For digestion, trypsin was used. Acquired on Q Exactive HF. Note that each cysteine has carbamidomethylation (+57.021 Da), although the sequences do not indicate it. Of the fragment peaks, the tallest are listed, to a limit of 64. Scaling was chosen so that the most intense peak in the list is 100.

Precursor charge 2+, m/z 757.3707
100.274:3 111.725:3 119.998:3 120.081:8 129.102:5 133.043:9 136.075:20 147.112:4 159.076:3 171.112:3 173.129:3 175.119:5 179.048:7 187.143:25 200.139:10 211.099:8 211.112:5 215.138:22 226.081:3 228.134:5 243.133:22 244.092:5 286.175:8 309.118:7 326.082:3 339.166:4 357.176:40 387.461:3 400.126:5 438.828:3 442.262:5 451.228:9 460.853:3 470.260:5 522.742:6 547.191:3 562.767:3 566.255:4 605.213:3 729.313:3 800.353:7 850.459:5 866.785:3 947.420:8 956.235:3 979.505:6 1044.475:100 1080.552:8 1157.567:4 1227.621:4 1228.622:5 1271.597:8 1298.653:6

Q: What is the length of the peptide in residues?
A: The peptide is 12 residues long.

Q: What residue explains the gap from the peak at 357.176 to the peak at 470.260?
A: The interval measures 113.084 and matches leucine or isoleucine (L/I), residue mass 113.084.

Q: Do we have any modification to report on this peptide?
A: No, there is none to report.

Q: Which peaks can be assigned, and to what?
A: y1 (175.119) | y3 (451.228) | y4 (566.255) | y5 (729.313) | y6 (800.353) | y7 (947.420) | y8 (1044.475) | y8(2+) (522.742) | y9 (1157.567) | y10 (1271.597) | b2 (243.133) | b3 (357.176) | b4 (470.260) | b3-H2O (339.166) | a2 (215.138) | a4 (442.262) | int NL-CO (200.139) | int EN-H2O (226.081) | int NL (228.134) | int EN (244.092) | Imm-F (120.081) | Imm-Y (136.075)

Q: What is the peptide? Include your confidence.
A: LENLPFAYDFER
ID confidence: 99%

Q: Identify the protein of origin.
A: 5'-3' exoribonuclease (LOC116306759, A0A6P8IZS9, Actinia tenebrosa), residues 319 to 330.

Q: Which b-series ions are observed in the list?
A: b2, b3 and b4.

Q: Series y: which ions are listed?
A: y1, y3, y4, y5, y6, y7, y8, y9 and y10.

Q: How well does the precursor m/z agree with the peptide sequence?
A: Computed m/z 757.3697, giving +1.3 ppm error.